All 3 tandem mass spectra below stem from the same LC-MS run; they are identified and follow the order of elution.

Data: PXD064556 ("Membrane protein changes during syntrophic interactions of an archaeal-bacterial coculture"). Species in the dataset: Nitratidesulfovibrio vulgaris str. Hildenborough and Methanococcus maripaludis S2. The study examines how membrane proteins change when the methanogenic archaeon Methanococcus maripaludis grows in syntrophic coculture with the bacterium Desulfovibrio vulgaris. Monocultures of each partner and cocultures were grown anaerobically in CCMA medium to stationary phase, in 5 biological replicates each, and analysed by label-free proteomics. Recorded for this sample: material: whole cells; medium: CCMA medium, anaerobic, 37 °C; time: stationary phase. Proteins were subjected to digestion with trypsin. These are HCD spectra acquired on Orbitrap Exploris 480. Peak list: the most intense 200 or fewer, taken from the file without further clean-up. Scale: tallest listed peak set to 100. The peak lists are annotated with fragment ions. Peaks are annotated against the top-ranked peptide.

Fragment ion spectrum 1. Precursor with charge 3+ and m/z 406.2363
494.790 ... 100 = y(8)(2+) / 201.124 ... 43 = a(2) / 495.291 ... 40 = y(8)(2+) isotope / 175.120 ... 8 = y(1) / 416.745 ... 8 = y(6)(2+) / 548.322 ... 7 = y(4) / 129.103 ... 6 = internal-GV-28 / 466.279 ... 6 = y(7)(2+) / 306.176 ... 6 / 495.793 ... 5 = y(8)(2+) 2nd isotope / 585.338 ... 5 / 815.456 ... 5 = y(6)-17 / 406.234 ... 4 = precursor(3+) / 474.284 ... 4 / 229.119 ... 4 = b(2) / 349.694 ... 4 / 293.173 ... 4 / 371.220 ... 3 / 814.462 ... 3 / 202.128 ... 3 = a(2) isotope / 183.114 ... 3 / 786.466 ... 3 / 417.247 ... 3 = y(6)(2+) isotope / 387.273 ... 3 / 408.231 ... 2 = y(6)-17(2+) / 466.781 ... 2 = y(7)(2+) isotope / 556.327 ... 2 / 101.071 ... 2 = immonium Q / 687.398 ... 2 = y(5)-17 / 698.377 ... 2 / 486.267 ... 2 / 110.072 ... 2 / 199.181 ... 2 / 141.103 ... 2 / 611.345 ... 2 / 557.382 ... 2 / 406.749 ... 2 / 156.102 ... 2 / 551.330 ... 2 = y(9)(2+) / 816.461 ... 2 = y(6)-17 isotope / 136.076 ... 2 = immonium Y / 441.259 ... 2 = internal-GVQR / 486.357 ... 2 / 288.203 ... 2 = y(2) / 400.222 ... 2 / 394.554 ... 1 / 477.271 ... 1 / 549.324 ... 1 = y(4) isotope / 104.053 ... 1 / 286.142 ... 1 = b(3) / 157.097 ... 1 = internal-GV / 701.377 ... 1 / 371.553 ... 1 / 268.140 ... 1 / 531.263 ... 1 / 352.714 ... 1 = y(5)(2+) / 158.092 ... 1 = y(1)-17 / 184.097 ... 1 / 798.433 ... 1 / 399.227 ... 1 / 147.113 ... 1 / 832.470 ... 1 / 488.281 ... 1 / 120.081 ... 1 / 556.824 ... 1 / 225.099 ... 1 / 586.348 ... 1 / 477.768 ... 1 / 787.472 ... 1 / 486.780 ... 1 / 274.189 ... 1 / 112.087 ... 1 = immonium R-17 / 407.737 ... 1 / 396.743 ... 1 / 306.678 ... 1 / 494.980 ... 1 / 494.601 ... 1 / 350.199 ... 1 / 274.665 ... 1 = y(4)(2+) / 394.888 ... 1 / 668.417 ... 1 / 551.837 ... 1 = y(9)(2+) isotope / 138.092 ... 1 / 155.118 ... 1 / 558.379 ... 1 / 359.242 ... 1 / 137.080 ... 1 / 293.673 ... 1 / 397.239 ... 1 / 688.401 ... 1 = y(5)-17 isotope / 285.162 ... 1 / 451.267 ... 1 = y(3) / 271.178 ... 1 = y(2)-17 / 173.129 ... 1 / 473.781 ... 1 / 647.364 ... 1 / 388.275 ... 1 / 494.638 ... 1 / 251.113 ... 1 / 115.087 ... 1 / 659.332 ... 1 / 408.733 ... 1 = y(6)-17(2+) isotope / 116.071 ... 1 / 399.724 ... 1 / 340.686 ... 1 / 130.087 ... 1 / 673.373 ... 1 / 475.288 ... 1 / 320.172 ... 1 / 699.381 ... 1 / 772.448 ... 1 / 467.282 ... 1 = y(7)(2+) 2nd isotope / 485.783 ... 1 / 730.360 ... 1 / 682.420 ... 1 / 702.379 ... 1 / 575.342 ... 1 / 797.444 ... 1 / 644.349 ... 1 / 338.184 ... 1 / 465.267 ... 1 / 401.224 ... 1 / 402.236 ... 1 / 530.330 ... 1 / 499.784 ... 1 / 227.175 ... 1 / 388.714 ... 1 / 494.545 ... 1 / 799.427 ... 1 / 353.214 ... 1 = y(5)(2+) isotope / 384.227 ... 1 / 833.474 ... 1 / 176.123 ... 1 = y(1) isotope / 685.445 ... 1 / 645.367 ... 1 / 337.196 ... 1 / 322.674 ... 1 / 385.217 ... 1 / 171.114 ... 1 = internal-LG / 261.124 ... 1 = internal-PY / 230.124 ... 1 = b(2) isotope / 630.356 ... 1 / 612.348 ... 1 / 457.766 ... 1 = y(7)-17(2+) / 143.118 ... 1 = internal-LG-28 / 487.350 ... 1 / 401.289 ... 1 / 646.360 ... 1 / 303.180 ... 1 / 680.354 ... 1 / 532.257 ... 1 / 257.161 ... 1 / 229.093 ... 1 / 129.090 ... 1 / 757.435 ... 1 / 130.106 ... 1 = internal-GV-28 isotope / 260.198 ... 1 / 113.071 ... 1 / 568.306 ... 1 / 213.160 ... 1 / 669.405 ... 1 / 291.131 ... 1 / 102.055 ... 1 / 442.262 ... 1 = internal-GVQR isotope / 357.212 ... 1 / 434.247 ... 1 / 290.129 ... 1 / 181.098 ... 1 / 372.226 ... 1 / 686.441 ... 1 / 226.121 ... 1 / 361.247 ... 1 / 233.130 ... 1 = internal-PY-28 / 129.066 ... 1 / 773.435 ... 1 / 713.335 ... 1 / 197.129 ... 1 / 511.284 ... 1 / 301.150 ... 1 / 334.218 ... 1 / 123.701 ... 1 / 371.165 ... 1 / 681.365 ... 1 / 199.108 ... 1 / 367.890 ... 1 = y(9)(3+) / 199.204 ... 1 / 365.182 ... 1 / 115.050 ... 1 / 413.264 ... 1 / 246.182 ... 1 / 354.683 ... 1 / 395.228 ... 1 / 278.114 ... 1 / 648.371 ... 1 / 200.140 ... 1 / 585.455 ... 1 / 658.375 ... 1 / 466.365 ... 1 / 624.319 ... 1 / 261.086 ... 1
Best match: DLGVQRPYLR
Assignment confidence: 0.99
Not ruled out: none
Monoisotopic mass: 1215.6724 Da
Precursor error: +12.0 ppm
Neutral mass: 1215.687 Da
Likely also present: KGDVMQAVIVR/3 at m/z 405.90, with y(2) 274.189, b(3) 301.150, y(3) 387.273, b(4) 400.222, b(5) 531.263, y(5) 557.382, b(7) 730.360

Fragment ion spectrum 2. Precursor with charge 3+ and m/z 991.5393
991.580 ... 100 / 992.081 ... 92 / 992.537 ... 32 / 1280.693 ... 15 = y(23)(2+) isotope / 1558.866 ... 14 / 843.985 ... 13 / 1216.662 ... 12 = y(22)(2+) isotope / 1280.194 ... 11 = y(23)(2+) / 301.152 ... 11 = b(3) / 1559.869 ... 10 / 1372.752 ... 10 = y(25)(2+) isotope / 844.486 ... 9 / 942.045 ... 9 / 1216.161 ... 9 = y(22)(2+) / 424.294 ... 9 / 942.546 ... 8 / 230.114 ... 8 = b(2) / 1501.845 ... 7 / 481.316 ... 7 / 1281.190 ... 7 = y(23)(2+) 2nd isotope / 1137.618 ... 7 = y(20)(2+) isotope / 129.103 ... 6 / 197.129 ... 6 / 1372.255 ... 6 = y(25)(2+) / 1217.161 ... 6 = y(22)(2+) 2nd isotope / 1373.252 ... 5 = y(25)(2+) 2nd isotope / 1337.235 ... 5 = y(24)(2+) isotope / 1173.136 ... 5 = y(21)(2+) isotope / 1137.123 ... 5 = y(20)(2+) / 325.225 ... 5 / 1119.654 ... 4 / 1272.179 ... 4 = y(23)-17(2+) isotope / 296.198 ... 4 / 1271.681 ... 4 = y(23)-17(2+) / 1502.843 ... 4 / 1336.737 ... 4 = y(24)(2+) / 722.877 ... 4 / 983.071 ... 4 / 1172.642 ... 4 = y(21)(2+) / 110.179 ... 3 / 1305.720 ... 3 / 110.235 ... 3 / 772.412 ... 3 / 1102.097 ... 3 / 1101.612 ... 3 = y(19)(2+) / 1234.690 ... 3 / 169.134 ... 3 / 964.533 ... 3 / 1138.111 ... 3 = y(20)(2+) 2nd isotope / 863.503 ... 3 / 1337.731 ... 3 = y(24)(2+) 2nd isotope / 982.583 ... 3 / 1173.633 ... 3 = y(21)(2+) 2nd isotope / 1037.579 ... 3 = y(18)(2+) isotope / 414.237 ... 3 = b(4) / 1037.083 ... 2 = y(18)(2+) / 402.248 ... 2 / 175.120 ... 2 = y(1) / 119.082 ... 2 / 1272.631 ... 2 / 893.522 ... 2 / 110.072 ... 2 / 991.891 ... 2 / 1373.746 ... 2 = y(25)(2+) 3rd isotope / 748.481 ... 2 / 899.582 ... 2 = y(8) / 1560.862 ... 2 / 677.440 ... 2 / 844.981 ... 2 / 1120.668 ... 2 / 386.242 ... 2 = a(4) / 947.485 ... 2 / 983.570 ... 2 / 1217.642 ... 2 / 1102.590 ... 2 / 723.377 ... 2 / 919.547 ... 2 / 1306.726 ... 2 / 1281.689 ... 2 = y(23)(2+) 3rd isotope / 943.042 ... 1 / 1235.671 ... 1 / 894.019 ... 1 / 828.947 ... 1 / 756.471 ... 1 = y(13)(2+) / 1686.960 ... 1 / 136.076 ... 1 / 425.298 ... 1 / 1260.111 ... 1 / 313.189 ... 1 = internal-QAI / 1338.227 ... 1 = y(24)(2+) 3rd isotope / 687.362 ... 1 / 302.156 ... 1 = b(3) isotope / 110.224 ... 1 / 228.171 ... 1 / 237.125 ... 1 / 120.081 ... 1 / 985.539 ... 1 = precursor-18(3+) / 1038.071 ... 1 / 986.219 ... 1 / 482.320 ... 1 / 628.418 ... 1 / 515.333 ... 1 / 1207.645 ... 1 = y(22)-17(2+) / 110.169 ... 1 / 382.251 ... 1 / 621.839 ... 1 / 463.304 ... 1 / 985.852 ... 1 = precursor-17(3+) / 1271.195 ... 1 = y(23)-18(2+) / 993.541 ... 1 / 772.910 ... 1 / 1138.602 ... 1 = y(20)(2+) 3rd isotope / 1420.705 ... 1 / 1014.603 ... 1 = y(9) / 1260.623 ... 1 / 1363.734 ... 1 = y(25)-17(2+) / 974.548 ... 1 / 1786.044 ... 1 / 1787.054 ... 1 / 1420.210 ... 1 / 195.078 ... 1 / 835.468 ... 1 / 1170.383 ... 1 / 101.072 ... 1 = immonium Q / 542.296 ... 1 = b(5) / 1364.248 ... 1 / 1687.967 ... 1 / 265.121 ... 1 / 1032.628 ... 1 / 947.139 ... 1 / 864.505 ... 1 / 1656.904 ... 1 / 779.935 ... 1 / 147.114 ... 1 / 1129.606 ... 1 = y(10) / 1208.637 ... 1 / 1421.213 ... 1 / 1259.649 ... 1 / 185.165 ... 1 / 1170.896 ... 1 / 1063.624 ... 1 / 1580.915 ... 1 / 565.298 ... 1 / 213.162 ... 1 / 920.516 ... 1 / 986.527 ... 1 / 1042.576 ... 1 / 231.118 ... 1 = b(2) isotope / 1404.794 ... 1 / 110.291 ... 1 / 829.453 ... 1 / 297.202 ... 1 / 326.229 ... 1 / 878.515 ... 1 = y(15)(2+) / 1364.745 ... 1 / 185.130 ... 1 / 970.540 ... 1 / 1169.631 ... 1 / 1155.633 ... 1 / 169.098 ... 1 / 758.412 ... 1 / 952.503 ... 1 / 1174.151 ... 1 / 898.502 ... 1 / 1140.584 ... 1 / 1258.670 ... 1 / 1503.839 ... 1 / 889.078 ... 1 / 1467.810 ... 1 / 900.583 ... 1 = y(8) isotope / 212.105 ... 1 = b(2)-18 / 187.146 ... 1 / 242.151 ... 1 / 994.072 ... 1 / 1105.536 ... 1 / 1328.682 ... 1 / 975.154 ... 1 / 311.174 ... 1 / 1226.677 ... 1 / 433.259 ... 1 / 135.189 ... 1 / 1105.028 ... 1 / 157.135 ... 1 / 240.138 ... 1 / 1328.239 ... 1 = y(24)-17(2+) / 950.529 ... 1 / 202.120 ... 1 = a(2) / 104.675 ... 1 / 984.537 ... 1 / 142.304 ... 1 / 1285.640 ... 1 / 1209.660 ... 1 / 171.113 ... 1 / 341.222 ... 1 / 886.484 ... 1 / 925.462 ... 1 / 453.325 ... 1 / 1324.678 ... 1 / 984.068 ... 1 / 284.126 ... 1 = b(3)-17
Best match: TQAIQSAAESTEMLLRIDDVIAAEKLR
Assignment confidence: 0.99
Not ruled out: none
Monoisotopic mass: 2971.5648 Da
Precursor error: +10.5 ppm
Neutral mass: 2971.596 Da
Likely also present: VPVKGPVADSLYQLIGGLR/2 at m/z 991.58, with b(2) 197.129, b(3) 296.198, y(4) 402.248, b(4) 424.294, b(5) 481.316, y(5) 515.333, y(6) 628.418, b(7) 677.440, b(8) 748.481, b(9) 863.503, y(8) 919.547, y(9) 1032.628, b(11) 1063.624, y(11) 1234.690, y(13) 1404.794, y(14) 1501.845, y(15) 1558.866, b(15) 1580.915, y(16) 1686.960, y(17) 1786.044

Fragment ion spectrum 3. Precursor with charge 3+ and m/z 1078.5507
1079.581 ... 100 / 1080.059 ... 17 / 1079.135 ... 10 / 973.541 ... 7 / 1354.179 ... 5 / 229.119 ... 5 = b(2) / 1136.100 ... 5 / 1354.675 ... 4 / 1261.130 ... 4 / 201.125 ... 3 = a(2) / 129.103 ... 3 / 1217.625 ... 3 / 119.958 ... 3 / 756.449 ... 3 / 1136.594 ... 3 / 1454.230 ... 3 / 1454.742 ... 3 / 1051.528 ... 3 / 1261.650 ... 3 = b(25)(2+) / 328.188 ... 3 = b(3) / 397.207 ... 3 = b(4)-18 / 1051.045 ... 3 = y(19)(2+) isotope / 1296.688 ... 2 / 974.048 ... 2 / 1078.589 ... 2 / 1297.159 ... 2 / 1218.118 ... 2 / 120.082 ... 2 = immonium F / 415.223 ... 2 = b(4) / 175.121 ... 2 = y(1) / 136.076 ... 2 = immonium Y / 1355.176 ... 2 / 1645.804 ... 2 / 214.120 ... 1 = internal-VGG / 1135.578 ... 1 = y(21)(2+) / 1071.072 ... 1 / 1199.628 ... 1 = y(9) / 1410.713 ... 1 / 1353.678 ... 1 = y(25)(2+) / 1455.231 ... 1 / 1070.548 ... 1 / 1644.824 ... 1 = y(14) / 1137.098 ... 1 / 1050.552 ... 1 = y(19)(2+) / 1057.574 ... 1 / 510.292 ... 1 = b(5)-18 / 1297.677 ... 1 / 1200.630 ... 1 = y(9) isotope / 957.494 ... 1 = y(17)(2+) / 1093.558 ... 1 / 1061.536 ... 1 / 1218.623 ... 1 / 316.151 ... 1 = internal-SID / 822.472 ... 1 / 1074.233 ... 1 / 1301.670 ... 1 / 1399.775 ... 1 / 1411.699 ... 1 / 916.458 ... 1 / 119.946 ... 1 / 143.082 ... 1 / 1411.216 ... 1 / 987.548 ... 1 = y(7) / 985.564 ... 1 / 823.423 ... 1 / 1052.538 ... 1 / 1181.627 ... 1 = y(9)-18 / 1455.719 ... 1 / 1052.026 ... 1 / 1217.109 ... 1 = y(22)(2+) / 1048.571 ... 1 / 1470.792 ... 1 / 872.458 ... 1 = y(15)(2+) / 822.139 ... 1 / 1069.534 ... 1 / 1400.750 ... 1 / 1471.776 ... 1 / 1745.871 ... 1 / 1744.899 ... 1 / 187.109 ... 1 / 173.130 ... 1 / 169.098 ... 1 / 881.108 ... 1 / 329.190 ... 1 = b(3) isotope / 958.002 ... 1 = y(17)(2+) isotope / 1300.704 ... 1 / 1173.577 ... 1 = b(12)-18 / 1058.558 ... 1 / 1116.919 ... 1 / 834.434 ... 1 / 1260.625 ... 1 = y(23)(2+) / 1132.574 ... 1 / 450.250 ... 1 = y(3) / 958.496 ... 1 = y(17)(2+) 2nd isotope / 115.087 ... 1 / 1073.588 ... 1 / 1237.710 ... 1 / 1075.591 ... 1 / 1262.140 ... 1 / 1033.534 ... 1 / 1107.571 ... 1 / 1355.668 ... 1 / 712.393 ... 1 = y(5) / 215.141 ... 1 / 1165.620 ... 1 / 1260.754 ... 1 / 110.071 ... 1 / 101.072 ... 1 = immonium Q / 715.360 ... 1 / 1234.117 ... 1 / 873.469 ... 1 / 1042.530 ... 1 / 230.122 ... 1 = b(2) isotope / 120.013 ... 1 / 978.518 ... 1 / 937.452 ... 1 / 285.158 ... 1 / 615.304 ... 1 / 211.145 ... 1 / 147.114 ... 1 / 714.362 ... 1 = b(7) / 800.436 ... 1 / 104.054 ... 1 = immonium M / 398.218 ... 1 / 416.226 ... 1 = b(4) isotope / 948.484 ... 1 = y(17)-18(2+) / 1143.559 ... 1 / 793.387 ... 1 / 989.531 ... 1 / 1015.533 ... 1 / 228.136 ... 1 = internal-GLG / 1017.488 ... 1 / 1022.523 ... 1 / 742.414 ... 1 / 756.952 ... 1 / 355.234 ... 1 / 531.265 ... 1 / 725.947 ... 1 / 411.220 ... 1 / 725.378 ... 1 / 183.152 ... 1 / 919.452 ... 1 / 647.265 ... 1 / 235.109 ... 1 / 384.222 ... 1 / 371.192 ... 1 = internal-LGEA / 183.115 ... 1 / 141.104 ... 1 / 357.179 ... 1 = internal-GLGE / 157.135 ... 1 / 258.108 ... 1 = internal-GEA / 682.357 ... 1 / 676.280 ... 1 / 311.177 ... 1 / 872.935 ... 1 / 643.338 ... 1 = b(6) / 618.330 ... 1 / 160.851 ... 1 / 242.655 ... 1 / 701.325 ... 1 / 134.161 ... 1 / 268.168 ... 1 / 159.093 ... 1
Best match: DLVSIDASYGLGEAVVGGMVTPDKFYVFQR
Assignment confidence: 0.99
Not ruled out: none
Monoisotopic mass: 3232.6115 Da
Precursor error: +5.8 ppm
Neutral mass: 3232.630 Da